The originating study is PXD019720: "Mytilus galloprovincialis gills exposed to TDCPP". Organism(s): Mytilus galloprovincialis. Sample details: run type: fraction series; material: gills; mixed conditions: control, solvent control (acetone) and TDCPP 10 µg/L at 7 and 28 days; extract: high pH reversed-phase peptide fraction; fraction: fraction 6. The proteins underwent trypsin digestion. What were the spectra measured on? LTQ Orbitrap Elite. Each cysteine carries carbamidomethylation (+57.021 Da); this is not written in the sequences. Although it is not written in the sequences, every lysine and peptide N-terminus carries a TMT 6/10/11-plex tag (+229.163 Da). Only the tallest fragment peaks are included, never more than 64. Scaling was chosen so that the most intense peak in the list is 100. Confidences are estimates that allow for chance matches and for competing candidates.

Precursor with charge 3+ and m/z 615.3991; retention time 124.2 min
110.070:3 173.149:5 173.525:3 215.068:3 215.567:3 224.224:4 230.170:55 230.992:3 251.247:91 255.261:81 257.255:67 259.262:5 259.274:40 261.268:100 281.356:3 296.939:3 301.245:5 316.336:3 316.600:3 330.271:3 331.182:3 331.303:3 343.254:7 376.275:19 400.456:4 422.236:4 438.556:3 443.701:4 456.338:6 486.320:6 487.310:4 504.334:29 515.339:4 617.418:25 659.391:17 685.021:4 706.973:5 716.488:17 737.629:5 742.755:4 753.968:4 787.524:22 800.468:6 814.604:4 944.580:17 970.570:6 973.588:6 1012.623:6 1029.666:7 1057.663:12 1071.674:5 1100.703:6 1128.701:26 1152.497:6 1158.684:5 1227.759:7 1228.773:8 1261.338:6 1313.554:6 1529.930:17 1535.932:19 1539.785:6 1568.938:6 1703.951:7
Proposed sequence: VKEELAVLQK
Match confidence: 99%
Alternative assignments: none
PTMs: only the fixed ones
Chemical formula: C76[13C]12H153N16[15N]3O22
Calculated monoisotopic mass: 1843.1751 Da
Intensity explained: 31%
Bonds covered: 7 of 9
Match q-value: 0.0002
Observed mass: 1843.175 Da
Stretches of unproven order: V1-K2
Labelled peaks:
110.070 3 ?
173.149 5 ?
173.525 3 ?
215.068 3 ?
215.567 3 ?
224.224 4 ?
230.170 55 whole tag
230.992 3 ?
251.247 91 ?
255.261 81 ?
257.255 67 ?
259.262 5 ?
259.274 40 ?
261.268 100 ?
281.356 3 ?
296.939 3 ?
301.245 5 a1
316.336 3 ?
316.600 3 ?
330.271 3 ?
331.182 3 ?
331.303 3 ?
343.254 7 ?
376.275 19 y1
400.456 4 ?
422.236 4 ?
438.556 3 ?
443.701 4 ?
456.338 6 ?
486.320 6 y2-H2O
487.310 4 y2-NH3
504.334 29 y2
515.339 4 ?
617.418 25 y3
659.391 17 ?
685.021 4 ?
706.973 5 ?
716.488 17 y4
737.629 5 ?
742.755 4 ?
753.968 4 ?
787.524 22 y5
800.468 6 ?
814.604 4 ?
944.580 17 b4
970.570 6 ?
973.588 6 ?
1012.623 6 y7-NH3
1029.666 7 a5
1057.663 12 b5
1071.674 5 ?
1100.703 6 a6
1128.701 26 b6
1152.497 6 ?
1158.684 5 y8
1227.759 7 b7
1228.773 8 b7 13C
1261.338 6 ?
1313.554 6 ?
1529.930 17 ?
1535.932 19 ?
1539.785 6 ?
1568.938 6 ?
1703.951 7 ?